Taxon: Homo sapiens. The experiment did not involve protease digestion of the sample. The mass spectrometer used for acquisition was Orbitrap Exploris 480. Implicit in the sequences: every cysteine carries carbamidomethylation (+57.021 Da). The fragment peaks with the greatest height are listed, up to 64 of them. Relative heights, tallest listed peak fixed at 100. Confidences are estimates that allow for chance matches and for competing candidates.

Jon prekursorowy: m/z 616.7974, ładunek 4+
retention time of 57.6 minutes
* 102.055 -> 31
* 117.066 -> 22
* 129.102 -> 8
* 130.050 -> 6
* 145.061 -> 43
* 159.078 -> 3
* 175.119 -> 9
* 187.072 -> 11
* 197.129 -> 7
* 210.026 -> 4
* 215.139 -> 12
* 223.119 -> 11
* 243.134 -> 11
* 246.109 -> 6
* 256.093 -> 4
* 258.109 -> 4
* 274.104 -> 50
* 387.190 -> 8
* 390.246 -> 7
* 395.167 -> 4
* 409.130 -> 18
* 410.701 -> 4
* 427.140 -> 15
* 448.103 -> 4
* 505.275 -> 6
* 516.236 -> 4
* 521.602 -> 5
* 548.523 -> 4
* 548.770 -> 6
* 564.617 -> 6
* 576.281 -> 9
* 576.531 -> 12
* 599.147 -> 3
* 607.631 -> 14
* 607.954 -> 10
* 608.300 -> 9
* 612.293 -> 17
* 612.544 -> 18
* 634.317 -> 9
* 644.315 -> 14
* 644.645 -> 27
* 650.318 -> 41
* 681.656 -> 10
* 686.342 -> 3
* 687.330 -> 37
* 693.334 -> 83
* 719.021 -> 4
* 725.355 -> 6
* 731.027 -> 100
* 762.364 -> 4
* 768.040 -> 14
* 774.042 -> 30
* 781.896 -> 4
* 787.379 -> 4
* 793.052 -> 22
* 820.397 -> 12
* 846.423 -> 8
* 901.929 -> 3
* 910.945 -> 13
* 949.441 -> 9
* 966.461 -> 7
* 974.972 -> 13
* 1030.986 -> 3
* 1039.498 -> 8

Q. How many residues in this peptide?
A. 20 residues in total.

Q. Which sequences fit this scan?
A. SGELEQEEERLSKEWEDSKR (0.99)

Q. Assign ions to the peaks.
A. 175.12: y1 | 390.25: y3 | 505.28: y4 | 634.32: y5 | 820.40: y6 | 410.70: y6 2+ | 949.44: y7 | 781.90: y12 2+ | 521.60: y12 3+ | 846.42: y13 2+ | 564.62: y13 3+ | 910.95: y14 2+ | 607.63: y14 3+ | 974.97: y15 2+ | 650.32: y15 3+ | 1039.50: y16 2+ | 693.33: y16 3+ | 731.03: y17 3+ | 548.52: y17 4+ | 774.04: y18 3+ | 793.05: y19 3+ | 145.06: b2 | 274.10: b3 | 387.19: b4 | 516.24: b5 | 966.46: y15-NH3 2+ | 1030.99: y16-NH3 2+ | 256.09: b3-H2O | 117.07: a2 | 246.11: a3 | 612.29: parent-H2O 4+ | 612.54: parent-NH3 4+ | 159.08: int. GE-CO | 187.07: int. GE | 215.14: int. EL-CO | 243.13: int. EL | 258.11: int. EQ | 102.06: immonium E | 548.77: y17 4+ iso1